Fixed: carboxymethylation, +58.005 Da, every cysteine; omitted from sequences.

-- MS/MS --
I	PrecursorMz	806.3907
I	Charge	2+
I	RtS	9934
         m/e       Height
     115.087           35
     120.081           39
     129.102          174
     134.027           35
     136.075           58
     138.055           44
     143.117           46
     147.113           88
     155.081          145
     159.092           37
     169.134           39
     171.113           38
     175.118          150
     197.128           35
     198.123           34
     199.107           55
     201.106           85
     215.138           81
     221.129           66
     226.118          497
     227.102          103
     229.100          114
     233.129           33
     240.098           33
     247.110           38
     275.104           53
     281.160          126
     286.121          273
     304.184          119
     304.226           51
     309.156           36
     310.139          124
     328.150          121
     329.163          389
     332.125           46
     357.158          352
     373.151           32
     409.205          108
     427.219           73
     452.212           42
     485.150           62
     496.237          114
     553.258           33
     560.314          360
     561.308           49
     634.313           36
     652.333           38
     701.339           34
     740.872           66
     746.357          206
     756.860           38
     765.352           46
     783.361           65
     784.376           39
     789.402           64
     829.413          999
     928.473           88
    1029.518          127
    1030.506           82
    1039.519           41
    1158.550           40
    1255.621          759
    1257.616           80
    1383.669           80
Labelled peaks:
143.117 → AV-CO internal
155.081 → PG internal
169.134 → VP-CO internal
171.113 → AV internal
175.118 → y1
197.128 → VP internal
199.107 → PE-CO internal
201.106 → a2
226.118 → PGA internal
227.102 → PE internal
229.100 → b2
286.121 → b3
310.139 → PET-H2O internal
328.150 → PET internal
329.163 → a4
357.158 → b4
427.219 → PETV internal
452.212 → PGAPE internal
553.258 → PGAPET internal
560.314 → y6
740.872 → y16++
765.352 → b8-H2O
783.361 → b8
829.413 → y9
928.473 → y10
1029.518 → y11
1255.621 → y13
1383.669 → y15
Top hit: MPGAPETVPGDGAVASR
P(correct): 99%
Chemical formula: C67H110N20O24S; Theoretical neutral mass: 1610.7723 Da; Intensity explained: 70%; Bond coverage: 9 of 16; From protein: Rho-associated protein kinase 2 (ROCK2, A0A8I3WZ25); Protein positions: 10-26; Organism: Callithrix jacchus; Measured neutral mass: 1610.767 Da; Residues whose order the peaks leave open: P5-E6, P9-D11, G12-S16

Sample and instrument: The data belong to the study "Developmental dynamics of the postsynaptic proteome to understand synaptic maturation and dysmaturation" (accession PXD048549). Species listed for the study: Callithrix jacchus and Mus musculus. The sample: health: normal; time: adult; extract: postsynaptic density fraction. The peptides come from proteins digested with trypsin. Acquisition: HCD on Q Exactive HF-X.